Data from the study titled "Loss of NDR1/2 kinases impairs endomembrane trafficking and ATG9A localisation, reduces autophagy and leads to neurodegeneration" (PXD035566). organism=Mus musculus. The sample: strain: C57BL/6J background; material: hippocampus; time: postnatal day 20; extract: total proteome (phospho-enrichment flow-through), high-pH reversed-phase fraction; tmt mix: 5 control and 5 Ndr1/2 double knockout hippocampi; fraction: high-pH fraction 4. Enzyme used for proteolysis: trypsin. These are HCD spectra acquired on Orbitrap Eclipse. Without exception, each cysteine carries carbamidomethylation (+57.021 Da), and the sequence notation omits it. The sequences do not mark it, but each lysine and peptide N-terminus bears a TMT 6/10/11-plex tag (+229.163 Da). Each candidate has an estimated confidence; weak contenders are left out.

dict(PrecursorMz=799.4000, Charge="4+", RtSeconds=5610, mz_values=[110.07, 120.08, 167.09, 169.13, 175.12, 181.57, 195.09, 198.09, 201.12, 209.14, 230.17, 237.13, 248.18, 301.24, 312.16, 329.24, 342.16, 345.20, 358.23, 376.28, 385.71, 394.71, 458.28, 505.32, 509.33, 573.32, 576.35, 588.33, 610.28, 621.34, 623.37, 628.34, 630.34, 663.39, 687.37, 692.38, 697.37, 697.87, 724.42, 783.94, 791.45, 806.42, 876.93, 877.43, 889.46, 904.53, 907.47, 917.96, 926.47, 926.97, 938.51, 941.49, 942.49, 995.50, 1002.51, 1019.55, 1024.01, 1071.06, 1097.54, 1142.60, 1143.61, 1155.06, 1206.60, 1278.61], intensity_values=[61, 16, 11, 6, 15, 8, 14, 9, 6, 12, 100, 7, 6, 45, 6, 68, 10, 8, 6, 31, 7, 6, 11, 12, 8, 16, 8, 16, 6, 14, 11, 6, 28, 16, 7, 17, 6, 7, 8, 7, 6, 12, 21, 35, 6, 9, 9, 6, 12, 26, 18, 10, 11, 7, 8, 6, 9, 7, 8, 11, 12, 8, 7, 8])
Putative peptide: VPM(ox)NTVDFGHVTEEW(diox)RDLQSAEK
How sure: moderate, 80%
Alternatives: VP(ox)MNTVDFGHVTEEW(diox)RDLQSAEK [very low, 5%]
The peaks do not settle the modification site.
Protein match: Synaptotagmin-1 (Syt1, P46096)
Species: Mus musculus
Measured neutral mass: 3193.571 Da
Annotated peaks under the best match: immonium H (110.07) | immonium F (120.08) | int GH-CO (167.09) | int GH (195.09) | int TV (201.12) | int HV-CO (209.14) | whole tag (230.17) | int HV (237.13) | a1 (301.24) | b1 (329.24) | int FGH (342.16) | y1 (376.28) | y2 (505.32) | b3-CH4SO (509.33) | b3 (573.32) | y3 (576.35) | y8++ (588.33) | b4-CH4SO (623.37) | y4 (663.39) | b4 (687.37) | y9++ (697.37) | y9++ isotope (697.87) | b5-CH4SO (724.42) | y5 (791.45) | y12++ (876.93) | y12++ isotope (877.43) | y6 (904.53) | y13-NH3++ (917.96) | y13++ (926.47) | b7-CH4SO (938.51) | b7 (1002.51) | y7 (1019.55) | b9-CH4SO (1142.60) | b9-CH4SO isotope (1143.61) | b9 (1206.60)